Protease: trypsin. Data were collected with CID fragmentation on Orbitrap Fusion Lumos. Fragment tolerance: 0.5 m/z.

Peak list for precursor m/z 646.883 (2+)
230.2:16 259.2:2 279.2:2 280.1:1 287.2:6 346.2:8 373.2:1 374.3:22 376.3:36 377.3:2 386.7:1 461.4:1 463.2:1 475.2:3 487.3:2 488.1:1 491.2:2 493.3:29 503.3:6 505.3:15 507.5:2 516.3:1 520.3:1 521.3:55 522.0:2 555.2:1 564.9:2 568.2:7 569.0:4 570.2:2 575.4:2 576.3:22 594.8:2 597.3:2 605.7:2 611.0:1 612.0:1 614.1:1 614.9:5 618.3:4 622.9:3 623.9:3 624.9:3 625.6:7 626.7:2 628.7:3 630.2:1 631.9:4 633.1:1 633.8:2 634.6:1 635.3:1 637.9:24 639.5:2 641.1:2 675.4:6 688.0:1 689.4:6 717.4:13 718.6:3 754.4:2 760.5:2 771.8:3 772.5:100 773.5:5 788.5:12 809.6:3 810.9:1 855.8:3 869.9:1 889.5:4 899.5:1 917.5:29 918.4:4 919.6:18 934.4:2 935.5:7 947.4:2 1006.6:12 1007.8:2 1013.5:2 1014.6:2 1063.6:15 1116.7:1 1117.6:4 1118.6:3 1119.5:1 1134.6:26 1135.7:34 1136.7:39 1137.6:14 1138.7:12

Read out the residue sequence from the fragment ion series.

Precursor record: m/z 646.883 | charge 2+ | neutral mass 1291.751 Da.

y series, read from the C-terminus, starting from water plus a proton (19.018):
y1 376.3: +357.3 = K(+229.16)
y2 505.3: +129.0 = E
y3 576.3: +71.0 = A
y4 675.4: +99.1 = V
y5 772.5: +97.1 = P
y6 919.6: +147.1 = F
y7 1006.6: +87.0 = S
Difference between MH+ and the last y ion: 286.2 = G with the terminal +229.16

The b series goes from the N-terminus, and its starting value is a proton (1.007):
b1 287.2: +286.2 = G with the terminal +229.16
b2 374.3: +87.1 = S
b3 521.3: +147.0 = F
b4 618.3: +97.0 = P
b5 717.4: +99.1 = V
b6 788.5: +71.1 = A
b7 917.5: +129.0 = E
Step from the last b ion to MH+ less water: 357.2 = K(+229.16)

We match the spectrum to [TMT6plex]-GSFPVAEK[TMT6plex], calculated mass 1291.754 Da.

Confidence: 99%
Interpreted peaks:
ion	m/z
b1	287.2
a2	346.2
b2	374.3
y1	376.3
y1 isotope	377.3
a3	493.3
b3-18	503.3
y2	505.3
b3	521.3
y3	576.3
b4	618.3
precursor-18^2+	637.9
y4	675.4
a5	689.4
b5	717.4
b5 isotope	718.6
y5	772.5
y5 isotope	773.5
b6	788.5
a7	889.5
b7	917.5
b7 isotope	918.4
y6	919.6
y7	1006.6
y7 isotope	1007.8